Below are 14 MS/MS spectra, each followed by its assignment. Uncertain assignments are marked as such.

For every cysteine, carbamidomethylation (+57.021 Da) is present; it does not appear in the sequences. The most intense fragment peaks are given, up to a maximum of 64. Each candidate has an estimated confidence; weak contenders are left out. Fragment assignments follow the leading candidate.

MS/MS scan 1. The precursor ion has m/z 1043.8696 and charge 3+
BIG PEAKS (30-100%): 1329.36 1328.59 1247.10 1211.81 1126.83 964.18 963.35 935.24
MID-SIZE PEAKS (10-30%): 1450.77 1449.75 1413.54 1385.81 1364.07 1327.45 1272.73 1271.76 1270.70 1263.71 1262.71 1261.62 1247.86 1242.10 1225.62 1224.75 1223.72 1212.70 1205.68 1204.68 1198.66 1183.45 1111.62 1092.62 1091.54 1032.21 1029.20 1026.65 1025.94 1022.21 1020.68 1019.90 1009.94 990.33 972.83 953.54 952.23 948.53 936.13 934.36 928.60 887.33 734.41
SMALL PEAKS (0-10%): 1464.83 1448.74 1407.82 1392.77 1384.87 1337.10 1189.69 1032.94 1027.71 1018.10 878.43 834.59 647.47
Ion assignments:
m/z 647.47: y6
m/z 734.41: y7 +S
m/z 948.53: y9 +DV
m/z 1111.62: y10 +Y
m/z 1224.75: y11 +L
m/z 935.24: y17(2+)
m/z 963.35: y18(2+) +G
m/z 1126.83: y21(2+) +NVI
m/z 1183.45: y22(2+) +I
m/z 1211.81: y23(2+) +G
m/z 1247.10: y24(2+) +A
m/z 1328.59: y25(2+) +Y
m/z 1407.82: y27(2+) +SA
m/z 878.43: b9
m/z 1204.68: b12 +NVI
m/z 1261.62: b13 +G
m/z 953.54: b19(2+)
m/z 1009.94: b20(2+) +L
m/z 1198.66: b23(2+) +YDV
m/z 1242.10: b24(2+) +S
m/z 1270.70: b25(2+) +G
m/z 1327.45: b26(2+) +I
m/z 1448.74: y13-H2O
m/z 1091.54: b11 or b21(2+)
m/z 1225.62: y11 13C
m/z 1262.71: b13 13C
Peptide call: DVTSAYAGINVIGPHAPQ[Deamidated]LLYDVSGINTSR
Match probability: 65%
Next best: DVTSAYAGIN[Deamidated]VIGPHAPQLLYDVSGINTSR, probability 20%
Localization is not certain.

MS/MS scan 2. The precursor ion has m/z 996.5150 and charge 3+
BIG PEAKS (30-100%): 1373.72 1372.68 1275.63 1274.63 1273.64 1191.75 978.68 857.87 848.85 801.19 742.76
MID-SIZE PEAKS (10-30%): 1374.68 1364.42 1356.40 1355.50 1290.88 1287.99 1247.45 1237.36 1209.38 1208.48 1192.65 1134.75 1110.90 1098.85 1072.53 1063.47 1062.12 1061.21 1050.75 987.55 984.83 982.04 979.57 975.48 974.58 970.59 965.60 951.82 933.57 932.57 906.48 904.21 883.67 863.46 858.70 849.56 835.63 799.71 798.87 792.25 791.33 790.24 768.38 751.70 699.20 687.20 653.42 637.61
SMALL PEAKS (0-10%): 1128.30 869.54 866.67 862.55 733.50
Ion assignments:
m/z 791.33: y6
m/z 1273.64: y10
m/z 1372.68: y11 +V
m/z 1050.75: b10
m/z 857.87: b16(2+)
m/z 906.48: b17(2+) +P
m/z 1209.38: b22(2+)
m/z 1290.88: b23(2+) +Y
m/z 1364.42: b24(2+) +F
m/z 863.46: b8-NH3
m/z 862.55: y7 or b8-H2O
m/z 1274.63: y10 13C
Peptide call: N[Deamidated]PTDKPIIGISTYTIVPWQAGYYFNK
Match probability: 60%
Next best: none found

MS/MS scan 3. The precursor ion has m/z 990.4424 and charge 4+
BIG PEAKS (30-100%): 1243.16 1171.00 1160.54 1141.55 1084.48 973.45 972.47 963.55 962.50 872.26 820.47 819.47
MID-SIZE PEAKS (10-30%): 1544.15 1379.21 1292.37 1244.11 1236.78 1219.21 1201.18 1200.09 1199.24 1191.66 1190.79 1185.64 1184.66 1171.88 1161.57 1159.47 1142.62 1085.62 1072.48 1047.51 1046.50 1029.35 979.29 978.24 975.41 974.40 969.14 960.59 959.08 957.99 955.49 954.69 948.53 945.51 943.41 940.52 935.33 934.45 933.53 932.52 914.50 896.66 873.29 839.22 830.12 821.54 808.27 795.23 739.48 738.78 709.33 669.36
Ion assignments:
m/z 709.33: y6
m/z 872.26: y7 +Y
m/z 943.41: y8 +A
m/z 1072.48: y9 +E
m/z 1084.48: y19(2+)
m/z 1141.55: y20(2+) +N
m/z 1190.79: y31(3+)
m/z 839.22: b15(2+)
m/z 1379.21: b25(2+)
m/z 1544.15: b28(2+) +EEA
m/z 873.29: y7 13C
Peptide call: DMAAFNERPIIFALSNPTSM[Oxidation]SECSAEEAYNFSEGR isolated at M+1
Match probability: 65%
Next best: DM[Oxidation]AAFNERPIIFALSNPTSMSECSAEEAYNFSEGR isolated at M+1, probability 15%; DMAAFNERPIIFALSN[Deamidated]PTSM[Oxidation]SECSAEEAYNFSEGR, probability 5%

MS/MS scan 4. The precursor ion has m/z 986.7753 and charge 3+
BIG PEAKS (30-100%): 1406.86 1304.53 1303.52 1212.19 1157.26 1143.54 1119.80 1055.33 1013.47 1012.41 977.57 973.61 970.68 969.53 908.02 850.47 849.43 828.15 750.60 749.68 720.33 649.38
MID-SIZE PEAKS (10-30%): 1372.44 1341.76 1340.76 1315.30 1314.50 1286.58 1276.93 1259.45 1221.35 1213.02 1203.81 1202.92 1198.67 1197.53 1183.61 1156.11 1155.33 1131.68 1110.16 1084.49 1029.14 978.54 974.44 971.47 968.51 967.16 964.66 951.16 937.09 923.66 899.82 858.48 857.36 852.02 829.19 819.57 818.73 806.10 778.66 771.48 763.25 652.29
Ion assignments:
m/z 649.38: y5
m/z 720.33: y6 +A
m/z 849.43: y7 +E
m/z 1012.41: y8 +Y
m/z 1143.54: y9 +M
m/z 1303.52: y10 +C
m/z 652.29: y10(2+)
m/z 1084.49: b9
m/z 1183.61: b10 +V
m/z 771.48: b13(2+) +DDQ
m/z 828.15: b14(2+) +L
m/z 908.02: b15(2+) +C
m/z 973.61: b16(2+) +M
m/z 1055.33: b17(2+) +Y
m/z 1119.80: b18(2+) +E
m/z 1155.33: b19(2+) +A
m/z 1212.19: b20(2+) +N
m/z 1276.93: b21(2+) +E
m/z 1340.76: b22(2+) +Q
m/z 964.66: b16-H2O(2+)
m/z 850.47: y7 13C
m/z 1013.47: y8 13C
m/z 1304.53: y10 13C
Peptide call: RVPTIDECLVDDQLCMYEANEQMK isolated at M+1
Match probability: 95%
Next best: none found

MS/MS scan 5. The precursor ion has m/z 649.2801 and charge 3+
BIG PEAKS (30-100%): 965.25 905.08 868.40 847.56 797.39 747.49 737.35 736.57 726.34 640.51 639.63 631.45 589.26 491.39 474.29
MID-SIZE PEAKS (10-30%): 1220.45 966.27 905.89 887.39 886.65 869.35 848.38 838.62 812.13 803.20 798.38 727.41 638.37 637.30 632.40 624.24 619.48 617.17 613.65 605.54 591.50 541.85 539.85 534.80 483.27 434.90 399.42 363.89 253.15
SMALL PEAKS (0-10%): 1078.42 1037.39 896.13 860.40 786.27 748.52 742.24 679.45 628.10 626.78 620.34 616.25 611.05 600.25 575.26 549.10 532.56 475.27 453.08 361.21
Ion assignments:
m/z 361.21: y3 +GER
m/z 474.29: y4 +I
m/z 589.26: y5 +D
m/z 726.34: y6 +H
m/z 363.89: y6(2+)
m/z 797.39: y7 +A
m/z 399.42: y7(2+)
m/z 868.40: y8 +A
m/z 434.90: y8(2+)
m/z 491.39: y9(2+) +I
m/z 747.49: y14(2+)
m/z 812.13: y15(2+) +E
m/z 847.56: y16(2+) +A
m/z 905.08: y17(2+) +D
m/z 253.15: b2 +HD
m/z 453.08: b4 +AE
m/z 624.24: b6 +NG
m/z 965.25: b9 +EN[Ammonia-loss]D
m/z 483.27: b9(2+)
m/z 1078.42: b10 +I
m/z 575.26: b11(2+) +A
m/z 1220.45: b12 +A
m/z 611.05: b12(2+)
m/z 679.45: b13(2+) +H
m/z 736.57: b14(2+) +D
m/z 886.65: b17(2+) +IGE
m/z 539.85: b10(2+) or y10-H2O(2+)
m/z 549.10: y10(2+) or b5-H2O
m/z 475.27: y4 13C
m/z 727.41: y6 13C
m/z 798.38: y7 13C
m/z 869.35: y8 13C
m/z 966.27: b9 13C
Peptide call: HDAENGEN[Ammonia-loss]DIAAHDIGER
Match probability: 45%
Next best: HDAEN[Ammonia-loss]GENDIAAHDIGER, probability 30%
Localization is not certain.

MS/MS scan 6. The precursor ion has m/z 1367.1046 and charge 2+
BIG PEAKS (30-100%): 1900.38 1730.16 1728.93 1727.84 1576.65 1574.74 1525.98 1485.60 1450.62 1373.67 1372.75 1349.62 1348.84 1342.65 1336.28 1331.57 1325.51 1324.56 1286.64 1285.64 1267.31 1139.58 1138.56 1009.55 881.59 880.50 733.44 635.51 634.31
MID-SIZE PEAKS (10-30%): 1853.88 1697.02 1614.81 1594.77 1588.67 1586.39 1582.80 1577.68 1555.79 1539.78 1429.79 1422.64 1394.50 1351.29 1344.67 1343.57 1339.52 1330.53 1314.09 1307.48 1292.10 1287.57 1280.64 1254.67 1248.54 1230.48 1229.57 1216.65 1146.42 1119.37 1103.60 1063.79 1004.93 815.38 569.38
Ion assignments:
m/z 634.31: y5
m/z 733.44: y6 +V
m/z 880.50: y7 +F
m/z 1009.55: y8 +E
m/z 1138.56: y9 +E
m/z 1285.64: y10 +F
m/z 1372.75: y11 +S
m/z 1485.60: y12 +I
m/z 1727.84: y14 +NQ
m/z 1119.37: b11
m/z 1594.77: b15
m/z 815.38: b8-H2O
m/z 1229.57: b12-H2O
m/z 1342.65: b13-H2O
m/z 881.59: y7 13C
m/z 1139.58: y9 13C
m/z 1286.64: y10 13C
m/z 1373.67: y11 13C
Peptide call: TISEADTDGDNQISFEEFVQAMER isolated at M+1
Match probability: 85%
Next best: none found

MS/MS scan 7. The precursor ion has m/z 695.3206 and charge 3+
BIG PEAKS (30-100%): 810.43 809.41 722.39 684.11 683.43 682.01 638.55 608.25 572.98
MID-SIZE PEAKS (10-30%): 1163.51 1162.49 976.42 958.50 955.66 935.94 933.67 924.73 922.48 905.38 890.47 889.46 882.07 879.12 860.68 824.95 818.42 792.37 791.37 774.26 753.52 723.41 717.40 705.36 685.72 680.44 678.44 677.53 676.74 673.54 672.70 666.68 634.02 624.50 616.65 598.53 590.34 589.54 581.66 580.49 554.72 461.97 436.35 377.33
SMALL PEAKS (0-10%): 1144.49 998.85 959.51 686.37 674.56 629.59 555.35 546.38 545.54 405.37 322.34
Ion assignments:
m/z 322.34: y2 +FR
m/z 436.35: y3 +N
m/z 608.25: y5 +N[Deamidated]G
m/z 722.39: y6 +N
m/z 809.41: y7 +S
m/z 405.37: y7(2+)
m/z 922.48: y8 +L
m/z 461.97: y8(2+)
m/z 554.72: y9(2+) +W
m/z 598.53: y10(2+) +S
m/z 634.02: y11(2+) +A
m/z 933.67: y16(2+)
m/z 590.34: b5
m/z 705.36: b6 +D
m/z 818.42: b7 +L
m/z 889.46: b8 +A
m/z 976.42: b9 +S
m/z 1162.49: b10 +W
m/z 638.55: b11(2+) +L
m/z 682.01: b12(2+) +S
m/z 824.95: b15(2+) +NN[Deamidated]G
m/z 882.07: b16(2+) +N
m/z 955.66: b17(2+) +F
m/z 791.37: y7-H2O
m/z 792.37: y7-NH3
m/z 958.50: b9-H2O
m/z 572.98: b10-H2O(2+)
m/z 723.41: y6 13C
m/z 810.43: y7 13C
m/z 890.47: b8 13C
m/z 959.51: b9-H2O 13C
m/z 1163.51: b10 13C
Peptide call: AFQDQDLASWLSNN[Deamidated]GNFR
Match probability: 95%
Next best: none found

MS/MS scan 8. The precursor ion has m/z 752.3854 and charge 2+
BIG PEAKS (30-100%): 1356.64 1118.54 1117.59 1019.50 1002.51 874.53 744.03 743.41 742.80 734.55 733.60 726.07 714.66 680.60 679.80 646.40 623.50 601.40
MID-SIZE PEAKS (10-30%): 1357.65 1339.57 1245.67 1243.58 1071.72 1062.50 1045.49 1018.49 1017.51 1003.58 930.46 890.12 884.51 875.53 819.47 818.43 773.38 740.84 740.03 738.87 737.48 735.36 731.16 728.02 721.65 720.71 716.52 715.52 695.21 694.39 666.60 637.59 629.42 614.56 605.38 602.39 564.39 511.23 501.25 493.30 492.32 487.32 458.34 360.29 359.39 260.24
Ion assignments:
m/z 260.24: y2 +LK
m/z 359.39: y3 +V
m/z 487.32: y4 +Q
m/z 601.40: y5 +N
m/z 714.66: y6 +L
m/z 874.53: y7 +C
m/z 1002.51: y8 +Q
m/z 1117.59: y9 +D
m/z 1245.67: y10 +Q
m/z 623.50: y10(2+)
m/z 679.80: y11(2+) +L
m/z 501.25: b5
m/z 629.42: b6 +Q
m/z 1243.58: b11
m/z 1356.64: b12 +L
m/z 884.51: b8-H2O
m/z 1339.57: b12-NH3
m/z 742.80: prec-H2O(2+)
m/z 602.39: y5 13C
m/z 715.52: y6 13C
m/z 875.53: y7 13C
m/z 1003.58: y8 13C
m/z 1118.54: y9 13C
m/z 1357.65: b12 13C
Peptide call: GSLQDQCLNQVLK isolated at M+1
Match probability: 99%
Next best: none found

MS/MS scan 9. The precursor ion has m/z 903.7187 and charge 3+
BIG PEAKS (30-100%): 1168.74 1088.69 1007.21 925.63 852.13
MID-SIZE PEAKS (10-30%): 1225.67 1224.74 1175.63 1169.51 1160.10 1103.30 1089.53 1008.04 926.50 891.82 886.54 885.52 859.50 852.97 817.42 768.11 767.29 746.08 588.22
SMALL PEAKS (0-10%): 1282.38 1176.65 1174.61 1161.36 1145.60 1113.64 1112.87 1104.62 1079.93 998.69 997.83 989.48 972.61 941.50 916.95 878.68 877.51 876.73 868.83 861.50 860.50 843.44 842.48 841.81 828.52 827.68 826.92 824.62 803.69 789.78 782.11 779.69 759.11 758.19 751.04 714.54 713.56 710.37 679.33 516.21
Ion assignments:
m/z 859.50: y8
m/z 1103.30: y10 +DE
m/z 710.37: y13(2+) +SNN[Deamidated]
m/z 852.13: y16(2+) +PDA
m/z 925.63: y17(2+) +F
m/z 1088.69: y19(2+) +YY
m/z 1168.74: y20(2+) +C
m/z 516.21: b4-H2O
m/z 746.08: y14(2+) or b12(2+)
m/z 1007.21: y18(2+) or b7
Peptide call: EMLCYYFPDASNN[Deamidated]DEKSPVSEGR
Match probability: 20%
Next best: EMLCYYFPDASN[Deamidated]NDEKSPVSEGR, probability 20%
Localization is not certain.

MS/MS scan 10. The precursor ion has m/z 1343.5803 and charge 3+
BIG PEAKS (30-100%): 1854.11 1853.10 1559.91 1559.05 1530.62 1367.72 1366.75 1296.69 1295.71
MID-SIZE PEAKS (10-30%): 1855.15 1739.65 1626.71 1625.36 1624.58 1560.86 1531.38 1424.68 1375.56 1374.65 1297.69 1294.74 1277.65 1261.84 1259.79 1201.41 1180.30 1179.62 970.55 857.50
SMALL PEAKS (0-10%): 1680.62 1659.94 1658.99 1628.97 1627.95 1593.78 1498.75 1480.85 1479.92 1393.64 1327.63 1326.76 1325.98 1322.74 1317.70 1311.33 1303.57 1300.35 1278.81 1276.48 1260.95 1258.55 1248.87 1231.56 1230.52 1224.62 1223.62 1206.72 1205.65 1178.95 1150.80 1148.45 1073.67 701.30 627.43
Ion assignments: none made
Peptide call: unknown

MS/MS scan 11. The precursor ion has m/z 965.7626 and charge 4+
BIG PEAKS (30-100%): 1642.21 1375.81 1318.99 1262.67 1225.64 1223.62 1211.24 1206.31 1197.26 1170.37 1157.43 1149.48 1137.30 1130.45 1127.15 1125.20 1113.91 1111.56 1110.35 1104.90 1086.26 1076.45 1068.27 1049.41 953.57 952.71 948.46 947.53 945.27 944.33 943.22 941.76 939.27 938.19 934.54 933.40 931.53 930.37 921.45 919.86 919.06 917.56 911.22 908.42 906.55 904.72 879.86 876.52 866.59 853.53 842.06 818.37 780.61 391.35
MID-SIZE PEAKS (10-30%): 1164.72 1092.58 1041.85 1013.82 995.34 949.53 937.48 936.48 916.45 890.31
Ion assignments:
m/z 391.35: y3 +FPK
m/z 866.59: y6 +ECW
m/z 995.34: y7 +E
m/z 1110.35: y8 +D
m/z 1223.62: y9 +L
m/z 937.48: y24(3+)
m/z 921.45: b8
m/z 1049.41: b9 +Q
m/z 916.45: b16(2+)
m/z 1113.91: b20(2+)
m/z 1170.37: b21(2+) +I
m/z 1262.67: b23(2+) +LA
m/z 1318.99: b24(2+) +L
m/z 1642.21: b29(2+)
m/z 1092.58: y8-H2O
Peptide call: FIDFGLDLQPTIDLLEKPLGILALLDEECWFPK isolated at M+1
Match probability: 85%
Next best: none found

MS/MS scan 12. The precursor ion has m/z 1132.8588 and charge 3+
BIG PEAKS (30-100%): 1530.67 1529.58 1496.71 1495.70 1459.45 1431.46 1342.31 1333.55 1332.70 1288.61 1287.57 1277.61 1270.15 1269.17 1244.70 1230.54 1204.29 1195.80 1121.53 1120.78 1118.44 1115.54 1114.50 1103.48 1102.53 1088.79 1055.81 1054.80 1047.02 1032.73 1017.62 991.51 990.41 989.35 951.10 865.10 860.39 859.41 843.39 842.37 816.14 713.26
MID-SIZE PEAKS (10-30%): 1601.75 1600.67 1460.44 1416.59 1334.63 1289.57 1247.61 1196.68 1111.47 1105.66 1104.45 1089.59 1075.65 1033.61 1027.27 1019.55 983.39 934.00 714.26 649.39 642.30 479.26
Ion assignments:
m/z 479.26: y4
m/z 642.30: y5 +Y
m/z 713.26: y6 +A
m/z 842.37: y7 +E
m/z 989.35: y8 +F
m/z 1102.53: y9 +L
m/z 1230.54: y10 +Q
m/z 1287.57: y11 +G
m/z 1529.58: y13 +NQ
m/z 1600.67: y14 +A
m/z 865.10: y16(2+) +GA
m/z 951.10: y18(2+) +GD
m/z 1032.73: y19(2+) +Y
m/z 1088.79: y20(2+) +L
m/z 1269.17: y23(2+) +CVT
m/z 1431.46: y26(2+) +PNI
m/z 859.41: b7
m/z 1019.55: b8 +C
m/z 1118.44: b9 +V
m/z 1332.70: b11 +TL
m/z 1495.70: b12 +Y
m/z 934.00: b17(2+)
m/z 1054.80: b19(2+) +NQ
m/z 1204.29: b22(2+) +GQL
m/z 1277.61: b23(2+) +F
m/z 1342.31: b24(2+) +E
m/z 1459.45: b26(2+) +AY
m/z 714.26: y6 13C
m/z 843.39: y7 13C
m/z 990.41: y8 13C
m/z 1103.48: y9 13C
m/z 1288.61: y11 13C
m/z 1496.71: b12 13C
m/z 1530.67: y13 13C
m/z 1601.75: y14 13C
Peptide call: YENKPNICVTLYGDGAANQGQLFEAYNM[Oxidation]AK isolated at M+1
Match probability: 60%
Next best: YENKPNICVTLYGDGAAN[Deamidated]QGQLFEAYNM[Oxidation]AK, probability 5%; YENKPNICVTLYGDGAANQ[Deamidated]GQLFEAYNM[Oxidation]AK, probability 5%; YENKPNICVTLYGDGAANQGQLFEAYN[Deamidated]M[Oxidation]AK, probability 5%

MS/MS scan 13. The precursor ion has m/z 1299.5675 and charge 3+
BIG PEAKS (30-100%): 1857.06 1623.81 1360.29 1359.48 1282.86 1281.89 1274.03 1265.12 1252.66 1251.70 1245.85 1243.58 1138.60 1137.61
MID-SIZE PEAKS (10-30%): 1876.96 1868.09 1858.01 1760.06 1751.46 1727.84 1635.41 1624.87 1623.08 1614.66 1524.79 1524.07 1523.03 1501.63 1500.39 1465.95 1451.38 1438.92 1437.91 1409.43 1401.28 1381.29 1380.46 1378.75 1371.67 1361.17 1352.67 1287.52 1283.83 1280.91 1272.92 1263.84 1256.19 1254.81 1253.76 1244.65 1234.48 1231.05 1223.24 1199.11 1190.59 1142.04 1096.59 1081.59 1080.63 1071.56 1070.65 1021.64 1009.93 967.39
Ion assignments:
m/z 1080.63: y9
m/z 1137.61: y10 +G
m/z 1252.66: y11 +N[Deamidated]
m/z 1438.92: y13 +SV
m/z 1624.87: y15 +GE
m/z 1142.04: y21(2+)
m/z 1199.11: y22(2+) +N
m/z 1263.84: y23(2+) +E
m/z 1401.28: y25(2+) +FQ
m/z 1465.95: y26(2+) +E
m/z 1096.59: b9
m/z 1243.58: b10 +F
m/z 1371.67: b11 +Q
m/z 1614.66: b13 +EN
m/z 1727.84: b14 +L
m/z 1409.43: b25(2+)
m/z 1081.59: y9 13C
m/z 1138.60: y10 13C
m/z 1244.65: b10 13C
m/z 1253.76: y11 13C
Peptide call: HNPTEEMQEFQENLEGETEGESVN[Deamidated]GPNEMTFTLK
Match probability: 30%
Next best: HNPTEEMQEFQEN[Deamidated]LEGETEGESVNGPNEMTFTLK, probability 5%
Localization is not certain.

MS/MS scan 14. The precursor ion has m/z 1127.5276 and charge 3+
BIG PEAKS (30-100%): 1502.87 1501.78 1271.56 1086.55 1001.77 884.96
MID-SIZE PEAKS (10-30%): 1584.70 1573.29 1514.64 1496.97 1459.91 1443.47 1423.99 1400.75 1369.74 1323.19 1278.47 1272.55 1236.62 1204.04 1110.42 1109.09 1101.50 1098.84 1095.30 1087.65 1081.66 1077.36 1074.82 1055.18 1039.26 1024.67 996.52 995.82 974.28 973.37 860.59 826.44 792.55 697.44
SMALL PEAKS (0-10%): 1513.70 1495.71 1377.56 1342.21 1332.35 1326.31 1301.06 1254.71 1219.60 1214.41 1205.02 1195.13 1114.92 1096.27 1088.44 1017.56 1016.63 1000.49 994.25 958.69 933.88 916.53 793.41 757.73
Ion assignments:
m/z 697.44: y6
m/z 826.44: y7 +E
m/z 973.37: y8 +F
m/z 1086.55: y9 +L
m/z 1214.41: y10 +Q
m/z 1271.56: y11 +G
m/z 1513.70: y13 +NQ
m/z 1584.70: y14 +A
m/z 1024.67: y19(2+)
m/z 1219.60: b10
m/z 1495.71: b12 +LY
m/z 1055.18: b19(2+)
m/z 1204.04: b22(2+) +GQL
m/z 1342.21: b24(2+) +FE
m/z 1377.56: b25(2+) +A
m/z 1101.50: b9-NH3
m/z 933.88: b17(2+) or y18-H2O(2+)
m/z 974.28: y8 13C
m/z 1087.65: y9 13C
m/z 1272.55: y11 13C
Peptide call: YENKPNICVTLYGDGAANQGQLFEAYNMAK isolated at M+1
Match probability: 85%
Next best: none found

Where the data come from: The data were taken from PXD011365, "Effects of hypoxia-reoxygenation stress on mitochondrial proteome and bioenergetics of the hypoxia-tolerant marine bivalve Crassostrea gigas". Taxon: Magallana gigas. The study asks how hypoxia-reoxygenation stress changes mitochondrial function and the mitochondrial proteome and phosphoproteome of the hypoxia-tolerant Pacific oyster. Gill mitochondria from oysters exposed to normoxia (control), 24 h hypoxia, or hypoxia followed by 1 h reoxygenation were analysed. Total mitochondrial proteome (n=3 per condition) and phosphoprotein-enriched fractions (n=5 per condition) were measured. Proteins were subjected to digestion with trypsin. Fragment masses are of low resolution, good to about 0.5 m/z.